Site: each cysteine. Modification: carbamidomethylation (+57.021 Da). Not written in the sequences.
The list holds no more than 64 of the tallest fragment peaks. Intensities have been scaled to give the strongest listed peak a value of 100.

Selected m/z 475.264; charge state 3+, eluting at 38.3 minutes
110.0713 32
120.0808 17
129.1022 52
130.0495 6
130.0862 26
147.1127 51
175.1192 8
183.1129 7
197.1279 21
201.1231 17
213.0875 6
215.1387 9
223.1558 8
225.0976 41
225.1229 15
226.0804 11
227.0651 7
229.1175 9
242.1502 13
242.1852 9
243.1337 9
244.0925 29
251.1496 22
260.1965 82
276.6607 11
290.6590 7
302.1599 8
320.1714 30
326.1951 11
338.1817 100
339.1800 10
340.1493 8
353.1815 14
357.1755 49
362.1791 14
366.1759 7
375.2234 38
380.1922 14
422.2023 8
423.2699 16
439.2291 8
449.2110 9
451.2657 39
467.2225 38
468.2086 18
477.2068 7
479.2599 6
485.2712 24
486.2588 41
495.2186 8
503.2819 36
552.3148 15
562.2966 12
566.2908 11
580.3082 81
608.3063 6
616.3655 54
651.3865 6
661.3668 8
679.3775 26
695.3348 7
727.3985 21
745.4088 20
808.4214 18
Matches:
- LSHLEVELQDLK (confidence 0.99)
Modifications: none; Chemical formula: C63H106N16O21; Explained intensity: 83%; Cleavages seen: 10 of 11; Observed mass: 1422.770 Da; Order not fixed by the main ion series: L1-S2
Peak labels: immonium H 110.0713 | y1-18 129.1022 | y1-17 130.0862 | y1 147.1127 | b2-18 183.1129 | b2 201.1231 | internal-LE-28 215.1387 | internal-HL-28 223.1558 | internal-SH 225.0976 | internal-LE-18 225.1229 | internal-EV 229.1175 | internal-LQ 242.1502 | y2-18 242.1852 | internal-LE 243.1337 | internal-QD 244.0925 | internal-HL 251.1496 | y2 260.1965 | b5(2+) 290.6590 | b3-18 320.1714 | b3 338.1817 | internal-LQD 357.1755 | internal-HLE-18 362.1791 | y3 375.2234 | internal-HLE 380.1922 | a4 423.2699 | b4 451.2657 | internal-SHLE 467.2225 | internal-HLEV 479.2599 | y4-18 485.2712 | y4-17 486.2588 | y4 503.2819 | a5 552.3148 | b5-18 562.2966 | b5 580.3082 | y5 616.3655 | a6 651.3865 | b6-18 661.3668 | b6 679.3775 | y6-18 727.3985 | y6 745.4088 | b7 808.4214

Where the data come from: Conditions of this sample: run type: standard. The peptide ions were fragmented by HCD. Source: synthetic peptides.